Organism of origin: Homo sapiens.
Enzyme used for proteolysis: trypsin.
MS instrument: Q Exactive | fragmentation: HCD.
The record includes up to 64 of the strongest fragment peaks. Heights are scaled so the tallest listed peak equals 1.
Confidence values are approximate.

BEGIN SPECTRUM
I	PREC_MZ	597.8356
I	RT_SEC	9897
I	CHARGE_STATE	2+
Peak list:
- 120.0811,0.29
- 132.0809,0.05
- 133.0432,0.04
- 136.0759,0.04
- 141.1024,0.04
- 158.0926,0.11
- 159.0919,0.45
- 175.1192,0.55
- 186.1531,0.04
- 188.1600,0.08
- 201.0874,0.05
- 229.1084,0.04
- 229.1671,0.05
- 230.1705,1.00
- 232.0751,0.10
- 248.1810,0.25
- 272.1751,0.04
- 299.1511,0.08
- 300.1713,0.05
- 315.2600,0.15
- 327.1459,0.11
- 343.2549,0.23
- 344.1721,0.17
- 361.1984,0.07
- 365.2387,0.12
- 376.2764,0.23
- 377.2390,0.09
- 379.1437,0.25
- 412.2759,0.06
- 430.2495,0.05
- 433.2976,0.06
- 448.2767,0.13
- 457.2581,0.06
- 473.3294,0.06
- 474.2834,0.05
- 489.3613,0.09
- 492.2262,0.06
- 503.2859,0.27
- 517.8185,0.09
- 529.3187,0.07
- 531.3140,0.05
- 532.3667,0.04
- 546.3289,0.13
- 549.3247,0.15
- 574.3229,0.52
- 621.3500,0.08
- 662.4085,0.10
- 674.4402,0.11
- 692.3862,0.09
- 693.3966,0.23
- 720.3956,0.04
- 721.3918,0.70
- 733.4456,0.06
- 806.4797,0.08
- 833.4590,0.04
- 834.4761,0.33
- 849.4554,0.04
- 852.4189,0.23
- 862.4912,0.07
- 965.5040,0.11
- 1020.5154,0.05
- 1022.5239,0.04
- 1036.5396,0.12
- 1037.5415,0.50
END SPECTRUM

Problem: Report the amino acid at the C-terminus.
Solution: Arginine [R].

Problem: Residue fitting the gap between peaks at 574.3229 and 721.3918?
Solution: The gap equals 147.0689 and corresponds to phenylalanine (F), which has a residue mass of 147.0684.

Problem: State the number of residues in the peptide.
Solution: 7 residues in total.

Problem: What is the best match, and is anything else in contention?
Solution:
1. [+229.1629]-IC[+57.0215]AFLWR: 0.99

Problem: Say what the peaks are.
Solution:
  175.1192 y1
  361.1984 y2
  474.2834 y3
  621.3500 y4
  692.3862 y5
  852.4189 y6
  343.2549 b1
  503.2859 b2
  574.3229 b3
  721.3918 b4
  834.4761 b5
  158.0926 y1-NH3
  344.1721 y2-NH3
  457.2581 y3-NH3
  315.2600 a1
  546.3289 a3
  693.3966 a4
  806.4797 a5
  232.0751 int. C[+57.0215]A
  272.1751 int. LW-CO
  300.1713 int. LW
  379.1437 int. C[+57.0215]AF
  492.2262 int. C[+57.0215]AFL
  120.0811 Imm-F
  133.0432 Imm-C(cam)
  159.0919 Imm-W
  230.1705 tag ion

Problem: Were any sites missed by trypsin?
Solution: The peptide contains none.